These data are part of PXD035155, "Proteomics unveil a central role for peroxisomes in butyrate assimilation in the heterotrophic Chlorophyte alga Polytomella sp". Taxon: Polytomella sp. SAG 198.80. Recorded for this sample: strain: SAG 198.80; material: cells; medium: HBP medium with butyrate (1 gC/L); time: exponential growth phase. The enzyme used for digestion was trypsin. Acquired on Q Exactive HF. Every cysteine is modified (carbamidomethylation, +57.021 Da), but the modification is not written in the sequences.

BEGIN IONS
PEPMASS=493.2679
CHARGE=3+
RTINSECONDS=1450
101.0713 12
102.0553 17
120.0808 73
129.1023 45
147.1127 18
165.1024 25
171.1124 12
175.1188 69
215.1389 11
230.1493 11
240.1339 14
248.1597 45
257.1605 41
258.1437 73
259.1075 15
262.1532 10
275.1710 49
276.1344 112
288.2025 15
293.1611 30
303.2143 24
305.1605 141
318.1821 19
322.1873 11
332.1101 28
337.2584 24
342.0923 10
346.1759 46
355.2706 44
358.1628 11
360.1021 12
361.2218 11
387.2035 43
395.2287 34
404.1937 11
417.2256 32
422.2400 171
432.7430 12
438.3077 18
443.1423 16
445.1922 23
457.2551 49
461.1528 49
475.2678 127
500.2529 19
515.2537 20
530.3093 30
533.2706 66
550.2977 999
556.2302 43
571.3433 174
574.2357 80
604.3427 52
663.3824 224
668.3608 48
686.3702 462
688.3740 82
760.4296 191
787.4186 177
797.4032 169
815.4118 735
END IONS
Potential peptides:
- KLLTDDEIGAFQK (prob. 99%)
PTMs: none | Calculated mass: 1476.7824 Da | Precursor error: -0.4 ppm | Bonds covered: 8 of 12 | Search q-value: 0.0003 | Observed mass: 1476.782 Da | Stretches of unproven order: K1-L3, T4-D5, G9-A10
Identified fragments: Imm-Q = 101.0713 | Imm-E = 102.0553 | Imm-F = 120.0808 | y1-H2O = 129.1023 | y1 = 147.1127 | int IG = 171.1124 | int LT = 215.1389 | y2-H2O = 257.1605 | y2-NH3 = 258.1437 | y2 = 275.1710 | int FQ = 276.1344 | int TDD = 332.1101 | b3-H2O = 337.2584 | int DDE-H2O = 342.0923 | b3 = 355.2706 | int DEI = 358.1628 | int DDE = 360.1021 | int GAFQ = 404.1937 | y3 = 422.2400 | b4-H2O = 438.3077 | int LTDD = 445.1922 | int TDDE = 461.1528 | y4-H2O = 475.2678 | y5-NH3 = 533.2706 | y5 = 550.2977 | b5 = 571.3433 | y6 = 663.3824 | b6-H2O = 668.3608 | b6 = 686.3702 | a7 = 787.4186 | b7-H2O = 797.4032 | b7 = 815.4118